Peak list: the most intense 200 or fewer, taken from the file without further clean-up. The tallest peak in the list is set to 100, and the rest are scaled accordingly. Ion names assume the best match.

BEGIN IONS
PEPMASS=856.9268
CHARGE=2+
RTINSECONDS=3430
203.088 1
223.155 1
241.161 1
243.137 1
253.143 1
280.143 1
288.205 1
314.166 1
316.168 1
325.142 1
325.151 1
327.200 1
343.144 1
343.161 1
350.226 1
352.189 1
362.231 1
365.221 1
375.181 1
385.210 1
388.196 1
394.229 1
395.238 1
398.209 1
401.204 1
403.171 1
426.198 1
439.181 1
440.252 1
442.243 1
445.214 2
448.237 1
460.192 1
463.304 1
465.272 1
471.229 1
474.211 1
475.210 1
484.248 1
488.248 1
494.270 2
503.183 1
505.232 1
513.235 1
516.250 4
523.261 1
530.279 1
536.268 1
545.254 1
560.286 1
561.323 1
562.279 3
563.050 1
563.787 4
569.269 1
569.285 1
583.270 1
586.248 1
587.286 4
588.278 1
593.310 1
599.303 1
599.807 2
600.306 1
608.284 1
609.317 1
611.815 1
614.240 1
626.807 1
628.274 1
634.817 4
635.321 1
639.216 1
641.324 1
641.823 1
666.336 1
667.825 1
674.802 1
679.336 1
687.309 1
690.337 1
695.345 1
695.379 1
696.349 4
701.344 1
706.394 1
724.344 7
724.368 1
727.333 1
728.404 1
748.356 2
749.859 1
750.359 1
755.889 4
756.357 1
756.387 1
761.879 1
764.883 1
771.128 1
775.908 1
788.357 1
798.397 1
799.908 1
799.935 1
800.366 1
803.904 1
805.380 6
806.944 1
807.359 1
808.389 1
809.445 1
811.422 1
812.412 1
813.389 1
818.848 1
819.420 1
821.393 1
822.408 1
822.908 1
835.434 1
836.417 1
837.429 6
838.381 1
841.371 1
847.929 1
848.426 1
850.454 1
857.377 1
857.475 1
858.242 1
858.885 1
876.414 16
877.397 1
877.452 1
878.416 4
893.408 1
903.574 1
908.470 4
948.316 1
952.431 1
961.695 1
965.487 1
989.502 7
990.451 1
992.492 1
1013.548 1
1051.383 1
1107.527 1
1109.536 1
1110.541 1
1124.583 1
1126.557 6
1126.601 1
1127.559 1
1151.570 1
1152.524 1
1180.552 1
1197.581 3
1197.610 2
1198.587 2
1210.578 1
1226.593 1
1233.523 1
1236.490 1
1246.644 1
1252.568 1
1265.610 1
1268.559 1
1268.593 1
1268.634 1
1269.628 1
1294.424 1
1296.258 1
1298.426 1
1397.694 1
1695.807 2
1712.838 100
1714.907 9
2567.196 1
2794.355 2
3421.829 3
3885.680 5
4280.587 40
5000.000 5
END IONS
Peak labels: 203.088 b2, 280.143 internal AAH, 288.205 y2, 316.168 b3, 385.210 internal LEAA, 445.214 b4, 448.237 y3, 516.250 b5, 545.254 y4-NH3, 562.279 y4, 563.787 y9^2, 569.269 b6-H2O, 587.286 b6, 599.303 y10^2, 634.817 y11^2, 635.321 y11^2 isotope, 690.337 y12-H2O^2, 696.349 a7, 724.344 b7, 748.356 y5, 755.889 y13^2, 756.387 y13^2 isotope, 788.357 y6-NH3, 805.380 y6, 819.420 b8-H2O, 821.393 y14^2, 837.429 b8, 847.929 precursor-H2O^2, 848.426 precursor-H2O^2 isotope, 876.414 y7, 908.470 b9, 965.487 b10, 989.502 y8, 1109.536 y9-NH3, 1110.541 y9-NH3 isotope, 1126.557 y9, 1127.559 y9 isotope, 1151.570 b11, 1197.581 y10, 1198.587 y10 isotope, 1265.610 b12, 1268.634 y11, 1269.628 y11 isotope, 1397.694 y12, 1712.838 precursor
Best candidate: AMLEAAHIAGWNC(cam)LR, 0.99
Modifications: carbamidomethylation on C13
Elemental formula: C74H117N23O20S2
Theoretical neutral mass: 1711.8287 Da
Mass error: +6.1 ppm
Explained intensity: 61%
Cleavages seen: 13 of 14
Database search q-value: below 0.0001
Measured neutral mass: 1711.839 Da
Order not fixed by the main ion series: L14-R15

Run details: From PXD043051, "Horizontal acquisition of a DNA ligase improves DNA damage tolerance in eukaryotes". Sample: Adineta vaga. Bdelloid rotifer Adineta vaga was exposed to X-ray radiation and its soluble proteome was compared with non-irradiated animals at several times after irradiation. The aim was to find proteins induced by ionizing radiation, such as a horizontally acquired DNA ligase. Sample details: material: whole animal soluble protein extract. Proteolysis: trypsin. Tandem mass spectra were obtained on timsTOF Pro.